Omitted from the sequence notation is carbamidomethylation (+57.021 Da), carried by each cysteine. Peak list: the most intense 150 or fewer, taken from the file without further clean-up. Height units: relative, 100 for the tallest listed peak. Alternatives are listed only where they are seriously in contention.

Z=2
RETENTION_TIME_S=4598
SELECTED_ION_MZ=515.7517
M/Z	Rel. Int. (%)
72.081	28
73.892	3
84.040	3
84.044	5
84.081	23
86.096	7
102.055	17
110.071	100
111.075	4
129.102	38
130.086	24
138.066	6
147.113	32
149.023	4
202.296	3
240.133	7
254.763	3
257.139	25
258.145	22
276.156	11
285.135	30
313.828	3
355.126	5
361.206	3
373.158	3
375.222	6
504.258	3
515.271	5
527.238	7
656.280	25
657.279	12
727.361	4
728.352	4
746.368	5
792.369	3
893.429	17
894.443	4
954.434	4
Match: HFQNEVEK - 99%
Modifications: none; Chemical formula: C45H67N13O15; Precursor error: +0.9 ppm; Explained intensity: 86%; Neutral mass: 1029.489 Da; Stretches of unproven order: Q3-N4
Peak annotations: [(110.07, "imm(H)"), (129.10, "y1-18"), (147.11, "y1"), (285.14, "b2"), (72.08, "imm(V)"), (656.28, "b5"), (257.14, "a2"), (130.09, "y1-17"), (84.08, "imm(K-17)"), (258.15, "y2-18"), (893.43, "y7"), (102.06, "imm(E)"), (657.28, "b5 M+1"), (276.16, "y2"), (527.24, "b4"), (375.22, "y3"), (84.04, "imm(E-18)"), (746.37, "y6"), (728.35, "y6-18"), (111.08, "imm(H) M+1")]

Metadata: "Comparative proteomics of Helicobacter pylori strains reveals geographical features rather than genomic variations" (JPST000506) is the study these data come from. The sample: organism: Helicobacter pylori. The peptides come from proteins digested with trypsin.